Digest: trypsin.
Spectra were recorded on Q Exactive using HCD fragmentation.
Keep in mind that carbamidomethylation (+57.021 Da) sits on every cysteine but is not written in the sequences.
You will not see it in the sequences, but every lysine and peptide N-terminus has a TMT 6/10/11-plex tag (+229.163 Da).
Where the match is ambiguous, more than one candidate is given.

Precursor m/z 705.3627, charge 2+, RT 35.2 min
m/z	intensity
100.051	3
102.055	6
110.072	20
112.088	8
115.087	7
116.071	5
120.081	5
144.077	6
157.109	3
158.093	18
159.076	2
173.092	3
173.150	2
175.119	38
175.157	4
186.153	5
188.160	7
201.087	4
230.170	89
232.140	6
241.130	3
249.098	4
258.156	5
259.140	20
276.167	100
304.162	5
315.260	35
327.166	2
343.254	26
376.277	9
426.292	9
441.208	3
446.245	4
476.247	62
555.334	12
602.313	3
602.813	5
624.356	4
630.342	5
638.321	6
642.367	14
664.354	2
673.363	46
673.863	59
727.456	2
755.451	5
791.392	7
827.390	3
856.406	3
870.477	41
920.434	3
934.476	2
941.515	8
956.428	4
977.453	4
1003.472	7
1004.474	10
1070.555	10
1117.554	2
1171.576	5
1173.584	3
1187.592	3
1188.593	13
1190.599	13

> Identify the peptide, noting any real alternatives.
LM[+15.9949]ESLDAETR [confident]

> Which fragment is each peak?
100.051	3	?
102.055	6	E immonium
110.072	20	?
112.088	8	R-NH3 immonium
115.087	7	?
116.071	5	?
120.081	5	?
144.077	6	?
157.109	3	y1-H2O
158.093	18	y1-NH3
159.076	2	?
173.092	3	?
173.150	2	?
175.119	38	y1
175.157	4	?
186.153	5	?
188.160	7	?
201.087	4	?
230.170	89	tag ion
232.140	6	?
241.130	3	?
249.098	4	?
258.156	5	y2-H2O
259.140	20	y2-NH3
276.167	100	y2
304.162	5	?
315.260	35	a1
327.166	2	?
343.254	26	b1
376.277	9	?
426.292	9	b2-CH4SO
441.208	3	?
446.245	4	?
476.247	62	y4
555.334	12	b3-CH4SO
602.313	3	?
602.813	5	?
624.356	4	?
630.342	5	?
638.321	6	?
642.367	14	b4-CH4SO
664.354	2	?
673.363	46	precursor-CH4SO(2+)
673.863	59	precursor-CH4SO(2+) M+1
727.456	2	?
755.451	5	b5-CH4SO
791.392	7	y7
827.390	3	?
856.406	3	?
870.477	41	b6-CH4SO
920.434	3	y8
934.476	2	b6
941.515	8	b7-CH4SO
956.428	4	?
977.453	4	?
1003.472	7	y9-CH4SO
1004.474	10	?
1070.555	10	b8-CH4SO
1117.554	2	?
1171.576	5	?
1173.584	3	?
1187.592	3	?
1188.593	13	?
1190.599	13	?

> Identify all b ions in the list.
b1 and b6.

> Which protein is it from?
Mitochondrial intermediate peptidase (Mipep, A6H611), residues 169 to 178.

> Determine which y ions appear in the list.
y1, y2, y4, y7 and y8.